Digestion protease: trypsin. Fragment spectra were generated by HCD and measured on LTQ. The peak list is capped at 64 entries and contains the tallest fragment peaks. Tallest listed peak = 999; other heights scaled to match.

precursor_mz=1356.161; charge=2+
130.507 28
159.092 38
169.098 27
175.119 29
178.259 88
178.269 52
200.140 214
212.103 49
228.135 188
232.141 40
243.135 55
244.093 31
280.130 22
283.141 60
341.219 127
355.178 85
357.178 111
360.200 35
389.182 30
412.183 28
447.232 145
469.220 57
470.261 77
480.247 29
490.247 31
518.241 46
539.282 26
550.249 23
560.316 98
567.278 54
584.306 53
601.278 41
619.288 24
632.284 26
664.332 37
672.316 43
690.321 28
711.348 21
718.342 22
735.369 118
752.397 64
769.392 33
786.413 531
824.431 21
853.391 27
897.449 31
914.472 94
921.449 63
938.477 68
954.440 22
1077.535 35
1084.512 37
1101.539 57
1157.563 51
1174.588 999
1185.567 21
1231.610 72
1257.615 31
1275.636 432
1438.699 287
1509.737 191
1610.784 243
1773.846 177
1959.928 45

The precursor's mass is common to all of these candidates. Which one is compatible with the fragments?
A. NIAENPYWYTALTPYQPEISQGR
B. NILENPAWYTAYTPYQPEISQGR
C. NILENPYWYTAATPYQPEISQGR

Option B.

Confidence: almost certain
Fragment annotation: 1174.588 (y10) | 786.413 (y7) | 1275.636 (y11) | 1438.699 (y12) | 1610.784 (y14) | 200.140 (a2) | 1509.737 (y13) | 228.135 (b2) | 1773.846 (y15) | 447.232 (y4) | 341.219 (b3) | 735.369 (b7-NH3) | 357.178 (int LEN) | 560.316 (y5) | 914.472 (y8) | 355.178 (int PAW) | 470.261 (b4) | 938.477 (b8) | 752.397 (b7) | 921.449 (b8-NH3) | 283.141 (int NPA) | 469.220 (int NPAW) | 1101.539 (b9) | 243.135 (int LE) | 567.278 (b5-NH3) | 584.306 (b5) | 1157.563 (y10-NH3) | 212.103 (int NP) | 518.241 (int PAWY) | 1959.928 (y16) | 232.141 (y2) | 159.092 (Imm-W) | 1084.512 (b9-NH3) | 664.332 (b6-NH3) | 1077.535 (y9) | 360.200 (y3) | 769.392 (y7-NH3) | 897.449 (y8-NH3) | 244.093 (int EN) | 1257.615 (y11-H2O) | 389.182 (int PYQ) | 175.119 (y1) | 412.183 (int ENPA) | 169.098 (int PA) | 619.288 (int PAWYT) | 1185.567 (b10-NH3)